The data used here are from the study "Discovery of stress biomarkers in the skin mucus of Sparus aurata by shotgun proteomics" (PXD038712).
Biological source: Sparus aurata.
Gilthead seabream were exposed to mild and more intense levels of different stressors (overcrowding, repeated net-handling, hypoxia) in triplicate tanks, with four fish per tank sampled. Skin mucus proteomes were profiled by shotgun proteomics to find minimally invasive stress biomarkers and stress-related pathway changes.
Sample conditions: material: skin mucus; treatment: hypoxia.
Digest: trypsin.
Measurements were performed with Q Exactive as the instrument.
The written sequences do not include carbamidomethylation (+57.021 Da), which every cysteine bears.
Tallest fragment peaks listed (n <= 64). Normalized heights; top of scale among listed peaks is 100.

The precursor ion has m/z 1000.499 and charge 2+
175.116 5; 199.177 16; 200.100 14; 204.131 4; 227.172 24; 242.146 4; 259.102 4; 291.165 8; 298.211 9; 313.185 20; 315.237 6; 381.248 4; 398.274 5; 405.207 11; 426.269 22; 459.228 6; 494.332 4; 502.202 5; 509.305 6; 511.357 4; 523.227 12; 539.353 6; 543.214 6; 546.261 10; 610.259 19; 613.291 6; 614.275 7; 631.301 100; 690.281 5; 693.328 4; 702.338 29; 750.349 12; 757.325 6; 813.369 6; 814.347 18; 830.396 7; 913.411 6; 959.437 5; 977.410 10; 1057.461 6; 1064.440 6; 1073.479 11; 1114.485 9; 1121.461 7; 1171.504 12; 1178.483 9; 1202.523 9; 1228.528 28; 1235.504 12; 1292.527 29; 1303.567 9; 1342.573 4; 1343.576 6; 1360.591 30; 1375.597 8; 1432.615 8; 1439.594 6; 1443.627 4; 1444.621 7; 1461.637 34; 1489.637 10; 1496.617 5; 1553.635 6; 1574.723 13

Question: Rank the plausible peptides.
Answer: ILAQLTGTENEQAPENSGK (confidence 99%)

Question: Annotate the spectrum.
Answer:
y2 +GK	204.131
y3 +S	291.165
y4 +N	405.207
y6 +PE	631.301
y7 +A	702.338
y8 +Q	830.396
y9 +E	959.437
y10 +N	1073.479
y11 +E	1202.523
y12 +T	1303.567
y13 +G	1360.591
y14 +T	1461.637
y15 +L	1574.723
b2 +IL	227.172
b3 +A	298.211
b4 +Q	426.269
b5 +L	539.353
y6-H2O	613.291
y6-NH3	614.275
y8-NH3	813.369
y13-H2O	1342.573
y14-H2O	1443.627
y14-NH3	1444.621
a2	199.177
a4	398.274
a5	511.357
internal AQ	200.100
internal QL	242.146
internal NSG	259.102
internal LAQ	313.185
y13-H2O iso1	1343.576

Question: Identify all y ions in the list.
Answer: y2, y3, y4, y6, y7, y8, y9, y10, y11, y12, y13, y14 and y15.

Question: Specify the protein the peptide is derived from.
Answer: PDZ and LIM domain 5b (PDLIM5, A0A671XU18), residues 309 to 327.

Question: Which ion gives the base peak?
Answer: The ion y6 accounts for m/z 631.301: the last 6 residues (PENSGK), charge 1+.